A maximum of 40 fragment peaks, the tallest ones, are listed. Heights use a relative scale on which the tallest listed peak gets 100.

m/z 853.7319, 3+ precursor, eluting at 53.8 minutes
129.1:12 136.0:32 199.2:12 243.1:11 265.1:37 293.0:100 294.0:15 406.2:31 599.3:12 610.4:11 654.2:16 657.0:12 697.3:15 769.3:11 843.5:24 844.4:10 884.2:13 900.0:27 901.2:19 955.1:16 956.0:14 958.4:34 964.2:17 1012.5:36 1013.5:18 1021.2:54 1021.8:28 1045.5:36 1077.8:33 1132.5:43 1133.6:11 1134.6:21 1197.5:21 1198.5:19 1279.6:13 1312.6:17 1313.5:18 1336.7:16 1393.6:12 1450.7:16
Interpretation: YEIINQNGCLVDGKQDDSSSAFR [99%]
Formula: C107H167N31O40S; Intensity explained: 60%; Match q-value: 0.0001; Measured neutral mass: 2558.174 Da
Fragment annotation: 136.0 Y immonium | 265.1 a2 | 293.0 b2 | 406.2 b3 | 599.3 y11(2+) | 654.2 y6 | 657.0 y12(2+) | 697.3 y13-H2O(2+) | 769.3 y7 | 884.2 y8 | 900.0 y17(2+) | 955.1 y18-H2O(2+) | 964.2 y18(2+) | 1012.5 y9 | 1013.5 y9 iso1 | 1021.2 y19(2+) | 1077.8 y20(2+) | 1197.5 y11 | 1312.6 y12 | 1313.5 y12 iso1 | 1393.6 y13-H2O

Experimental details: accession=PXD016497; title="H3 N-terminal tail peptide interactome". Taxonomy: Xenopus laevis. Sample conditions: material: egg extract; extract: biotinylated H3.3 N-terminal tail peptide pull-down, streptavidin beads. Digest: trypsin. Fragment spectra were generated by HCD and measured on Orbitrap Fusion. Low-resolution MS/MS; allow 0.5 m/z on fragment masses.